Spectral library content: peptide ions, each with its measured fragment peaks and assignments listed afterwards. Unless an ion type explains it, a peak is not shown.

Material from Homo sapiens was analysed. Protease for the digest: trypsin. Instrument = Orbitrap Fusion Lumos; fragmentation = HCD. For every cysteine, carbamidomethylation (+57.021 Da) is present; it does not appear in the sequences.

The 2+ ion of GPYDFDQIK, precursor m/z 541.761
120.081,216 <imm F>
127.086,999 <a2>
129.102,220 <y1-H2O>
130.086,120 <y1-NH3>
136.075,542 <imm Y>
147.112,255 <y1>
155.081,690 <b2>
260.197,142 <y2>
370.243,72 <y3-H2O>
371.229,90 <y3-NH3>
378.131,110 <int. DFD>
388.255,94 <y3>
391.161,105 <int. FDQ>
503.284,149 <y4>
506.189,104 <int. DFDQ>
513.254,88 <y8(2+)>
650.349,208 <y5>
765.379,448 <y6>
928.439,423 <y7>
Estimated probability: 99%

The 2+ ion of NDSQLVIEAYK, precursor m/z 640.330
129.102,721 <y1-H2O>
130.086,287 <y1-NH3>
136.076,999 <imm Y>
147.113,819 <y1>
202.082,422 <a2>
230.077,930 <b2>
299.100,299 <b3-H2O>
310.177,364 <y2>
314.172,235 <int. IEA>
329.183,323 <int. SQL>
381.215,519 <y3>
510.257,522 <y4>
623.341,838 <y5>
722.410,697 <y6>
835.493,599 <y7>
1050.577,303 <y9>
Estimated probability: 99%

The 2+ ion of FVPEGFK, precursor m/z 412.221
102.055,45 <imm E>
120.081,999 <imm F>
129.102,307 <y1-H2O>
130.086,108 <y1-NH3>
147.113,273 <y1>
219.149,395 <a2>
247.144,40 <b2>
284.125,141 <int. PEG>
294.182,32 <y2>
351.203,205 <y3>
431.191,41 <int. PEGF>
462.237,71 <y4-H2O>
480.248,92 <y4>
577.299,171 <y5>
Estimated probability: 98%